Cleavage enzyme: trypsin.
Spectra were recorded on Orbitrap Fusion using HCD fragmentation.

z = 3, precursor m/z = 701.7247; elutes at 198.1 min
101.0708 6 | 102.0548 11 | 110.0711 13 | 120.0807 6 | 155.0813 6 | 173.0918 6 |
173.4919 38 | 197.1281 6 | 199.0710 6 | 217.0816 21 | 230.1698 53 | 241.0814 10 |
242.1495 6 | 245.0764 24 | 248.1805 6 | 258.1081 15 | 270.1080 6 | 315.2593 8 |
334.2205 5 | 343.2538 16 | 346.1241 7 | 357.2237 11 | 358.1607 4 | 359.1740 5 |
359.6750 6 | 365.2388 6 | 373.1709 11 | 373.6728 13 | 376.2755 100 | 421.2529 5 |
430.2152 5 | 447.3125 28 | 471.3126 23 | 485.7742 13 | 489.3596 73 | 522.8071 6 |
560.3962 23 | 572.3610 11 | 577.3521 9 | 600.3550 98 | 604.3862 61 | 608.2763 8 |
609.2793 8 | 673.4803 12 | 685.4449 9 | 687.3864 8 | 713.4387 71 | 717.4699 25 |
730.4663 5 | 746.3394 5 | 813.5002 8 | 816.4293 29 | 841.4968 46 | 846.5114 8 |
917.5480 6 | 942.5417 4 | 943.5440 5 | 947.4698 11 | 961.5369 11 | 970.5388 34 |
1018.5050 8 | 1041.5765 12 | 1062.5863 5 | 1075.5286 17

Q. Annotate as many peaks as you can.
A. 376.28 (y(1)) | 600.36 (b(3)) | 489.36 (y(2)) | 713.44 (b(4)) | 604.39 (y(3)) | 230.17 (intact tag) | 841.50 (b(5)) | 970.54 (b(6)) | 717.47 (y(4)) | 245.08 (int DE) | 471.31 (b(2)) | 217.08 (int TD) | 343.25 (b(1)) | 258.11 (int QE) | 1041.58 (b(7)) | 961.54 (y(6)) | 572.36 (a(3)) | 102.05 (imm. E) | 685.44 (a(4)) | 813.50 (a(5)) | 846.51 (y(5)) | 315.26 (a(1)) | 346.12 (int TDE) | 155.08 (int AT-H2O) | 101.07 (imm. Q) | 199.07 (int TD-H2O) | 242.15 (int LQ) | 173.09 (int AT) | 1062.59 (y(7)) | 943.54 (a(6) iso1) | 942.54 (a(6)) | 358.16 (int DEL)

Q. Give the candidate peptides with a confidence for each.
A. (tmt)-LQELQEATDELDLK(tmt)
Confidence: very strong, 99%

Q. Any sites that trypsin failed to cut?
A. None.

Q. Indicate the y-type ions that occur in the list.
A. y1, y2, y3, y4, y5, y6 and y7.